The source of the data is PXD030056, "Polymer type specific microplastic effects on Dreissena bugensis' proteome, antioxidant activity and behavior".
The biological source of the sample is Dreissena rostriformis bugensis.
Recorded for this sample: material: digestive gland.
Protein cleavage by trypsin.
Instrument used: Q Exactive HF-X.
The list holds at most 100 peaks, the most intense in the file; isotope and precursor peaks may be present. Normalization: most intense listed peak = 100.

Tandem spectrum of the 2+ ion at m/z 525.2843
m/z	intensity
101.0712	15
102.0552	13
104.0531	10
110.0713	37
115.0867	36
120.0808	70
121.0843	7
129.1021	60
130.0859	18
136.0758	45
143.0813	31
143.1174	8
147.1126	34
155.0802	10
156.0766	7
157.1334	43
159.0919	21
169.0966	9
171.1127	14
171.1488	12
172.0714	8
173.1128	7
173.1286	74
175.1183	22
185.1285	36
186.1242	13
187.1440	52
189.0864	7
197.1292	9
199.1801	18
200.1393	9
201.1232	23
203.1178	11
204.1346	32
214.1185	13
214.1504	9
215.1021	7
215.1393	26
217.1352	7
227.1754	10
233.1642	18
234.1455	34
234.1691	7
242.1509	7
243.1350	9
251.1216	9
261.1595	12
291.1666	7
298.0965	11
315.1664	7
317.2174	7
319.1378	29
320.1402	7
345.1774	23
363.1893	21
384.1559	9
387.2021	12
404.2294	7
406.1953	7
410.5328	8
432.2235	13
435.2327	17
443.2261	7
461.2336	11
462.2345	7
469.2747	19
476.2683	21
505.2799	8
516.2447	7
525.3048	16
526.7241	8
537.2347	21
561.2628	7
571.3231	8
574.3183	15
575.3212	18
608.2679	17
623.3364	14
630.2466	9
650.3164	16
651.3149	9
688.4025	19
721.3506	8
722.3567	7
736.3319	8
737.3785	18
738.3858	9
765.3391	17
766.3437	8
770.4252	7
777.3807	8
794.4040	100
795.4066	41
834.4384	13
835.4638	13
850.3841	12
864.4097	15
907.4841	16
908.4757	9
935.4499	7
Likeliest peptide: AAIGNFLESK (prob. 0.99)
Mods: none
Chemical formula: C47H76N12O15
Calculated monoisotopic mass: 1048.5553 Da
Precursor mass error: -1.2 ppm
Bonds covered: 8 of 9
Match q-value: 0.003
Measured neutral mass: 1048.554 Da
Ions assigned: y7 = 794.4040 | Imm-F = 120.0808 | y1-H2O = 129.1021 | y7 isotope = 795.4066 | a2 = 115.0867 | y1 = 147.1126 | y2 = 234.1455 | b2 = 143.0813 | int GNF = 319.1378 | y3-H2O = 345.1774 | y3 = 363.1893 | y4 = 476.2683 | y6 = 737.3785 | y1-NH3 = 130.0859 | y8 = 907.4841 | y5 = 623.3364 | Imm-E = 102.0552 | int IGNF = 432.2235 | y6 isotope = 738.3858 | y7-NH3 = 777.3807 | int AIG = 242.1509 | Imm-F isotope = 121.0843 | int GNF isotope = 320.1402